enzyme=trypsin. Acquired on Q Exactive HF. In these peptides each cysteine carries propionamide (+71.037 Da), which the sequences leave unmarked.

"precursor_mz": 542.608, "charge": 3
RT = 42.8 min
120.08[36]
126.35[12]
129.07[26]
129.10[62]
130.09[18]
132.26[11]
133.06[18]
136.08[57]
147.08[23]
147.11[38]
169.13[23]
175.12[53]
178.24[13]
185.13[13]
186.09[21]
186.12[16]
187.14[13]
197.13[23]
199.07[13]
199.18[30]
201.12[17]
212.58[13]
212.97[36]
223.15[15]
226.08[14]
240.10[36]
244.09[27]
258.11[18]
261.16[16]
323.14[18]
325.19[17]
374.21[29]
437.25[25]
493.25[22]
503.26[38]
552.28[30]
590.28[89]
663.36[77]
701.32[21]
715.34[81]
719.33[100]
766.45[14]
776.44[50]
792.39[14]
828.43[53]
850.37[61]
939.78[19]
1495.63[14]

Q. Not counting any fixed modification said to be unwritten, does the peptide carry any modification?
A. No modifications to list.

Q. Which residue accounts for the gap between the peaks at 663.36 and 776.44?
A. The gap amounts to 113.08; the matching residue is leucine or isoleucine (L/I) at residue mass 113.08.

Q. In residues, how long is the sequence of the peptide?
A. It contains 15 residues.

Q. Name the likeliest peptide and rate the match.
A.
1. GHQVALGLMESEQAR	99%

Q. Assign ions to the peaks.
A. 175.12 -> y1 | 374.21 -> y3 | 503.26 -> y4 | 590.28 -> y5 | 719.33 -> y6 | 850.37 -> y7 | 323.14 -> b3 | 493.25 -> b5 | 663.36 -> b7 | 776.44 -> b8 | 701.32 -> y6-H2O
Another precursor seems to contribute: EQIYDVYR (2+, m/z 543.27): 258.11 -> b2 | 437.25 -> y3 | 552.28 -> y4 | 715.34 -> y5 | 828.43 -> y6